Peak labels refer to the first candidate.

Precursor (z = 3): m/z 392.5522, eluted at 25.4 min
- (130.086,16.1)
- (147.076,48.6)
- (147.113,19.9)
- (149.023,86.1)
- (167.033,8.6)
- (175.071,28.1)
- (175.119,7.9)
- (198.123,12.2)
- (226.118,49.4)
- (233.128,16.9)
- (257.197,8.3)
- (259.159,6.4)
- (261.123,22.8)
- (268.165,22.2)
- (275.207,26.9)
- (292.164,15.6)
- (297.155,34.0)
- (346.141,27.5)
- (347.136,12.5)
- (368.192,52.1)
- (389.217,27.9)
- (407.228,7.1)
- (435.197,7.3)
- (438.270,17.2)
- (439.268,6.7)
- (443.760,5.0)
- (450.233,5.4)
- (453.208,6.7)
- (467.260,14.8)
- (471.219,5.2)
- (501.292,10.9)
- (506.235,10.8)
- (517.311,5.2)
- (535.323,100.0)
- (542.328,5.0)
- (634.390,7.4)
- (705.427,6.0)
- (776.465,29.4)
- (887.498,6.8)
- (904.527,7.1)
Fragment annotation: 130.086 [y1-NH3] | 147.076 [a2] | 147.113 [y1] | 175.071 [b2] | 198.123 [internal PQ-CO] | 226.118 [internal PQ] | 233.128 [internal PY-CO] | 257.197 [y2-H2O] | 261.123 [internal PY] | 268.165 [y4++] | 275.207 [y2] | 292.164 [internal YK] | 297.155 [internal PQA] | 368.192 [internal PQAA] | 389.217 [internal PYK] | 438.270 [y3] | 453.208 [b5-H2O] | 467.260 [internal PQAAV] | 471.219 [b5] | 501.292 [y9++] | 517.311 [y4-H2O] | 535.323 [y4] | 634.390 [y5] | 705.427 [y6] | 776.465 [y7] | 887.498 [y8-NH3] | 904.527 [y8]
Proposed sequence: SSPQAAVPYKK
Confidence: near certain
Mods: none; Calculated monoisotopic mass: 1174.6346 Da; Precursor mass error: +0.1 ppm; Intensity explained: 76%; Backbone bonds with an ion: 9 of 10; From protein: Activity-dependent neuroprotector homeobox protein (Adnp, Q9Z103); Protein's organism: Mus musculus; Neutral mass: 1174.635 Da

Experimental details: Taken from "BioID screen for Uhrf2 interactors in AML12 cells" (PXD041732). The biological source of the sample is Mus musculus. Conditions of this sample: strain: AML12; material: hepatocyte cell line cells; genotype: doxycycline-inducible Uhrf2-BioID; treatment: doxycycline + MG-132; dose: doxycycline 10 ug/ml, MG-132 5 uM; medium: DMEM, 10% FBS, 1% penicillin/streptomycin, 50 uM biotin; extract: streptavidin pull-down of biotinylated proteins. enzyme=trypsin. The instrument in this experiment was Q Exactive HF.